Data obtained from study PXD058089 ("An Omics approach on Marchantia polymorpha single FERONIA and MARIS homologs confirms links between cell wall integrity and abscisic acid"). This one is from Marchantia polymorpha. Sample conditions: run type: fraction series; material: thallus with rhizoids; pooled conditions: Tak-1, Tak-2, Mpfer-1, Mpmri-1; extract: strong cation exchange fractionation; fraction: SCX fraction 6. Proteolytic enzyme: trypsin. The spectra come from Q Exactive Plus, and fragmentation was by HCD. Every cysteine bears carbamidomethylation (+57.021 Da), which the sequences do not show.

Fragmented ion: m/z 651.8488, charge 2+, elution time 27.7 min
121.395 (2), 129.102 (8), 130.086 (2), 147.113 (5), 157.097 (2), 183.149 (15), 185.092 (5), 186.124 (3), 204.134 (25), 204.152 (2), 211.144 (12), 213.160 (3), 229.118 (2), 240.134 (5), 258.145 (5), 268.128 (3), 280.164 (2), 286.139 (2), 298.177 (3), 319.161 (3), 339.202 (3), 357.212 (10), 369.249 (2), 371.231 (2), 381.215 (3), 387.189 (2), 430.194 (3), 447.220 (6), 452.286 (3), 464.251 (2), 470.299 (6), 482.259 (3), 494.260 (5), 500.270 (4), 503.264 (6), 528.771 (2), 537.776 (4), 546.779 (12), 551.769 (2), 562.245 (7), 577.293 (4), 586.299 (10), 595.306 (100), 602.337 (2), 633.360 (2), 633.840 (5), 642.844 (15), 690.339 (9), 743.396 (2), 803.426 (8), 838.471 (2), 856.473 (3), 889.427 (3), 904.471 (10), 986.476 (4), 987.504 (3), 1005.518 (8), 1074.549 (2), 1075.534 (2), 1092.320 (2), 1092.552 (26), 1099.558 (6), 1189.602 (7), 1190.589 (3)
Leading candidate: LPSTTLKDQDGK (0.99)
Mods: none | Calculated monoisotopic mass: 1301.6827 Da | Mass error: +0.3 ppm | Matched intensity: 84% | Protein: thioredoxin-dependent peroxiredoxin (AXG93_4368s2330, A0A176VZF9) | Organism: Marchantia polymorpha
Matched peaks: 147.113 (y1); 204.134 (y2); 319.161 (y3); 447.220 (y4); 562.245 (y5); 690.339 (y6); 803.426 (y7); 904.471 (y8); 1005.518 (y9); 503.264 (y9++); 1092.552 (y10); 546.779 (y10++); 1189.602 (y11); 595.306 (y11++); 211.144 (b2); 298.177 (b3); 500.270 (b5); 371.231 (b7++); 856.473 (b8); 1099.558 (b10); 129.102 (y1-H2O); 130.086 (y1-NH3); 186.124 (y2-H2O); 430.194 (y4-NH3); 987.504 (y9-H2O); 494.260 (y9-H2O++); 1074.549 (y10-H2O); 537.776 (y10-H2O++); 586.299 (y11-H2O++); 280.164 (b3-H2O); 381.215 (b4-H2O); 482.259 (b5-H2O); 838.471 (b8-H2O); 183.149 (a2); 642.844 (parent-H2O++); 157.097 (int PS-CO); 185.092 (int PS); 268.128 (int PST-H2O); 286.139 (int PST); 357.212 (int LKD); 387.189 (int PSTT)